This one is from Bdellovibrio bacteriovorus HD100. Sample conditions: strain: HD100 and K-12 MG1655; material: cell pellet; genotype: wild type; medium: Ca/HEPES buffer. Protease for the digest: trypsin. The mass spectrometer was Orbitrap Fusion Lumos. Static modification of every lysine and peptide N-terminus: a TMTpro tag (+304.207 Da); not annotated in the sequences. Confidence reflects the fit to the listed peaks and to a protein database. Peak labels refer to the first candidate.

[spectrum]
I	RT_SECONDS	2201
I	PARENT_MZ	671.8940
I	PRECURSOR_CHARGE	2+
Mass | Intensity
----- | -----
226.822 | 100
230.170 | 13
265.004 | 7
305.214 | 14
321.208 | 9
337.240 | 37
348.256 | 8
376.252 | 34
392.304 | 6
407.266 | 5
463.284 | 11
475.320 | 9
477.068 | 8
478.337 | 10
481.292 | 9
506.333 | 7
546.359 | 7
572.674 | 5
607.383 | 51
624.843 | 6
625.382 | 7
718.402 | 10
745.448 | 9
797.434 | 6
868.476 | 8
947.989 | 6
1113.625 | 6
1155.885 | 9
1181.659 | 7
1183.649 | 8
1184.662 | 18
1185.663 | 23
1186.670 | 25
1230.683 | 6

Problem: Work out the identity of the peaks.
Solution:
607.383: y3-H2O
376.252: b1
305.214: intact tag
718.402: b5
475.320: b2
868.476: y6
348.256: a1
625.382: y3
546.359: b3
797.434: y5

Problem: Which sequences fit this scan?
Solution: AVAGDSSK
Chance of being right: 0.95